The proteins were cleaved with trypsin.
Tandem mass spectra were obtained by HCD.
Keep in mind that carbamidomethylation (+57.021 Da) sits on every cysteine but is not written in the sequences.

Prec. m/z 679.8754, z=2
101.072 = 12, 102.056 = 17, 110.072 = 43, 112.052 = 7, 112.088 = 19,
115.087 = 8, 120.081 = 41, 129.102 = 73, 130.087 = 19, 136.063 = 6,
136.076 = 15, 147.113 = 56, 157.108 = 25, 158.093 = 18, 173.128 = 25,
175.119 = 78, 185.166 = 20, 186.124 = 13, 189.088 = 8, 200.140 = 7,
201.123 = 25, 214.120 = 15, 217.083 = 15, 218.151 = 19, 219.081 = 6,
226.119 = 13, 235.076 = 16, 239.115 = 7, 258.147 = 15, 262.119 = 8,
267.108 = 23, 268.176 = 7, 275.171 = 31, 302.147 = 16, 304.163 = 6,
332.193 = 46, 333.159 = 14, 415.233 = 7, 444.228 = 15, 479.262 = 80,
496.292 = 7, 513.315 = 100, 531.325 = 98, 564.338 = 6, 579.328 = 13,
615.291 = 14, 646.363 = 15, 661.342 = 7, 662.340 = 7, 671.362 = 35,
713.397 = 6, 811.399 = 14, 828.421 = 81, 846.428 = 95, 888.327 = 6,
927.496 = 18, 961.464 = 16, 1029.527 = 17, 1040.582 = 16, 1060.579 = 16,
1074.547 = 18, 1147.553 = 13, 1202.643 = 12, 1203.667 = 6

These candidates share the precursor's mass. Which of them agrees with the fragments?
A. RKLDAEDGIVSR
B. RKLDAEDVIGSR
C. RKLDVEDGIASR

Option B. Matched b and y ions stand at 10 for A, 12 for B and 6 for C.

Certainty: 99%
Assignments:
102.056: immonium E
112.088: immonium R-17
157.108: y1-18
158.093: y1-17
175.119: y1
258.147: int IGS
268.176: b2-17
302.147: y3-17
415.233: y4-17
496.292: b4-17
513.315: b4
531.325: y5
646.363: y6
671.362: precursor-17(2+)
713.397: b6
811.399: b7-17
828.421: b7
846.428: y8
927.496: b8
961.464: y9
1040.582: b9
1074.547: y10
1202.643: y11